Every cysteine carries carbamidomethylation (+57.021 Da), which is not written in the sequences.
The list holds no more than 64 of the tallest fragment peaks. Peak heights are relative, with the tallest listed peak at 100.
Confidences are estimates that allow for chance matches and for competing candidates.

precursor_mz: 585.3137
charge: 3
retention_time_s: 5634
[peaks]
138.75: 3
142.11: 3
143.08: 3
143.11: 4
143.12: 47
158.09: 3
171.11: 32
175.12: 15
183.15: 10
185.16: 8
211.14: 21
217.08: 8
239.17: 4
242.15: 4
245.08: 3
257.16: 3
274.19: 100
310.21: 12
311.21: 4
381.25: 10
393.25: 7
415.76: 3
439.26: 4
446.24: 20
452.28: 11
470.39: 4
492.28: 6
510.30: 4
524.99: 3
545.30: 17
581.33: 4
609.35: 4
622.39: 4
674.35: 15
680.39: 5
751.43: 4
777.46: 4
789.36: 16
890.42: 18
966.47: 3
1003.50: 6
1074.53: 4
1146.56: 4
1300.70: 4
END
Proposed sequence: AVEPLVAALTDEVGDVR (confidence 0.99)
Modified residues: none | Mass error: -3.7 ppm | Backbone bonds with an ion: 11 of 16 | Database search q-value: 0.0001 | From protein: HEAT repeat domain-containing protein (NITMOv2_4495, A0A0K2GJ17) | Position in protein: 131-147 | Precursor neutral mass: 1752.919 Da | Order not shown by the fragments: A1-V2, E3-V6, G14-D15
Peak labels:
- y2, 274.19
- a2, 143.12
- b2, 171.11
- internal PL, 211.14
- y4, 446.24
- y8, 890.42
- y5, 545.30
- y7, 789.36
- y1, 175.12
- y6, 674.35
- internal PLV, 310.21
- internal PLVAA, 452.28
- internal PL-CO, 183.15
- internal PLVA, 381.25
- internal TD, 217.08
- b5-H2O, 492.28
- y9, 1003.50
- b7, 680.39
- b8, 751.43
- y10, 1074.53
- b6, 609.35
- internal VAA, 242.15
- internal VEPL, 439.26
- y1-NH3, 158.09
- y2-NH3, 257.16
- internal AA, 143.08
- internal DE, 245.08

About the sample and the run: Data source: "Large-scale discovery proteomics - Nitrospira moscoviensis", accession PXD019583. Sample source (organism): Nitrospira moscoviensis. Experimental condition: run type: fraction series; strain: M-1; genome: NZ_CP011801.1; material: cells; medium: NOB mineral salts medium with nitrite; setting: membrane bioreactor, steady state; extract: soluble protein fraction, high pH reversed-phase fractionated; fraction: high pH fraction 4. Enzyme: trypsin. Instrument of acquisition: Q Exactive.